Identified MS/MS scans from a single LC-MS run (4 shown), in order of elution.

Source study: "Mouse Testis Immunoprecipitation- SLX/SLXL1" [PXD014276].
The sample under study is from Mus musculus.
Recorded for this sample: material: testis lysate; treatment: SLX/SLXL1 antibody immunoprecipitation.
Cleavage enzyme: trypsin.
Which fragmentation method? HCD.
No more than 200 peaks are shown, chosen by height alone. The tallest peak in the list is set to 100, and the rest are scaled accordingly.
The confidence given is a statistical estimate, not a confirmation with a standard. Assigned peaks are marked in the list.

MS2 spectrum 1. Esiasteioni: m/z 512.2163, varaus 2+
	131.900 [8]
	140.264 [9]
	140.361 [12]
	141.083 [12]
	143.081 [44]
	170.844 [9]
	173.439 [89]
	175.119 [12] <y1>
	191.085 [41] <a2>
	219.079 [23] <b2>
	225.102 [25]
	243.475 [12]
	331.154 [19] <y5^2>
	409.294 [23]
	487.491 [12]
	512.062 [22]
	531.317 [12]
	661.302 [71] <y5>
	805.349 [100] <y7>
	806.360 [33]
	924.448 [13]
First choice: SMGSPMEER
Reliability: fairly confident
Calculated mass: 1022.4161 Da | Precursor error: +1.9 ppm | Cleavages seen: 3 of 8

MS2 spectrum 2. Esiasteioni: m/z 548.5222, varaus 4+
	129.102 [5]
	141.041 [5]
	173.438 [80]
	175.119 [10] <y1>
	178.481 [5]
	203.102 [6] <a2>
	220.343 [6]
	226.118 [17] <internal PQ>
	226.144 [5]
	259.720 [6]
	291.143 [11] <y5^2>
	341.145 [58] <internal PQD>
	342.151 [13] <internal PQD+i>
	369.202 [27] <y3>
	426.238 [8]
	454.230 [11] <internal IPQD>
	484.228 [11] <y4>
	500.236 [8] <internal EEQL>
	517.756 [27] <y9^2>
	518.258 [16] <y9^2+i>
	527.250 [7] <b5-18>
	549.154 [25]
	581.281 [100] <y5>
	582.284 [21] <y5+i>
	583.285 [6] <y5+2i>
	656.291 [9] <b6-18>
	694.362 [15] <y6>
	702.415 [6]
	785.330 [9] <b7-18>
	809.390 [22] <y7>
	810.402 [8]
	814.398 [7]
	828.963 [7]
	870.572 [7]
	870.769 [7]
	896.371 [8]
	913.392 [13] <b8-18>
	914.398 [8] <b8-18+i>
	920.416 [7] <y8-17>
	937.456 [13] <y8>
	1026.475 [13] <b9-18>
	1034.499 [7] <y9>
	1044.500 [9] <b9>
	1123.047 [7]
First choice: ETGEKEEQLIPQDIPDGHR
Reliability: confident
Calculated mass: 2190.0553 Da | Precursor error: +2.0 ppm | Cleavages seen: 9 of 18

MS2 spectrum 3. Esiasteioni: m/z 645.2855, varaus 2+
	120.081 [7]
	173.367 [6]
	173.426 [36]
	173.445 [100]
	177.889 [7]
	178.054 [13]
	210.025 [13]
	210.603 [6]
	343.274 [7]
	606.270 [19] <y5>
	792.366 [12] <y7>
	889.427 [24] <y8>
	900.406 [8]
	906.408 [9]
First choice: (-17.03)-QAMSPSVAEC(+57.02)AR
Reliability: fairly confident
Calculated mass: 1288.5540 Da | Precursor error: +1.9 ppm | Cleavages seen: 3 of 11

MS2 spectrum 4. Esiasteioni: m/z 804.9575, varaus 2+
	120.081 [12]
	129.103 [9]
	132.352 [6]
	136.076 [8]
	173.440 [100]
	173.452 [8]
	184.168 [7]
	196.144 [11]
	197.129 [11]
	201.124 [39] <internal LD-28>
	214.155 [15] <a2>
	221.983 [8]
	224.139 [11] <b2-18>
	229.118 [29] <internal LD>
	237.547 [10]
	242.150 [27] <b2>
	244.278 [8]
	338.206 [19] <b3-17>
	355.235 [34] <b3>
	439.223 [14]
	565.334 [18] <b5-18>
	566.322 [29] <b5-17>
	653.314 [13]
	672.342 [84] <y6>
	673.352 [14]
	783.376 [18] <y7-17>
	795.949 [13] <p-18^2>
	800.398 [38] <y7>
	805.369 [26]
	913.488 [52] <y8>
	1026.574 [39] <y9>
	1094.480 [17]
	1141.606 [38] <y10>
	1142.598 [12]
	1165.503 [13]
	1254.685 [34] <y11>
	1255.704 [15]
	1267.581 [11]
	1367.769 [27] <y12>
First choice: QLLLDILQPQQSGR
Reliability: confident
Calculated mass: 1607.8995 Da | Precursor error: +0.6 ppm | Cleavages seen: 7 of 13